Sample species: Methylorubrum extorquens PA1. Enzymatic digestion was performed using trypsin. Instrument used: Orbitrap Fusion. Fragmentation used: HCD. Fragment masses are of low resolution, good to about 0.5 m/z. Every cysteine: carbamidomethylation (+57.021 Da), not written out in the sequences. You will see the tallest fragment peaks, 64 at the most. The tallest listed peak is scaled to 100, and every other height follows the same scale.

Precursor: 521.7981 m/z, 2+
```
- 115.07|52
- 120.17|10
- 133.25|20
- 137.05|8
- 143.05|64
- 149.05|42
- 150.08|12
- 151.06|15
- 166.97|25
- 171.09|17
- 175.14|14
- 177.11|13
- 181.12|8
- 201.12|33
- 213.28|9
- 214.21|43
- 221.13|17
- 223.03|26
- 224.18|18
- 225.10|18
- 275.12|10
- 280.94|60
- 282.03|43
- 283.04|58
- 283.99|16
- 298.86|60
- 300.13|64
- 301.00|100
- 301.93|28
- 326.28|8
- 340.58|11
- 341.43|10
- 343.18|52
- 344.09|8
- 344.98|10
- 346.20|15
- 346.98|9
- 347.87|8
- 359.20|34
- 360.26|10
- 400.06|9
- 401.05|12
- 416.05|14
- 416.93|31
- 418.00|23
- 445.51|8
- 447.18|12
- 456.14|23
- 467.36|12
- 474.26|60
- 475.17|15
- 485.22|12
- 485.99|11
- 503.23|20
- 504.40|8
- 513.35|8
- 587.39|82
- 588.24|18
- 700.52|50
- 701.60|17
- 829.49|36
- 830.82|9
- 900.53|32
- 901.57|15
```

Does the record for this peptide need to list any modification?
Yes, as follows: carbamylation on the N-terminus.

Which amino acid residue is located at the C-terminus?
That is arginine (R).

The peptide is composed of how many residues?
Length: 9 residues.

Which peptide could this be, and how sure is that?
#1 [Carbamyl]-VAELLDALR (90%)

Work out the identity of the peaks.
175.14 y(1), 359.20 y(3), 474.26 y(4), 587.39 y(5), 700.52 y(6), 829.49 y(7), 900.53 y(8), 143.05 b(1), 214.21 b(2), 343.18 b(3), 115.07 a(1), 360.26 y(3) isotope, 475.17 y(4) isotope, 588.24 y(5) isotope, 701.60 y(6) isotope, 901.57 y(8) isotope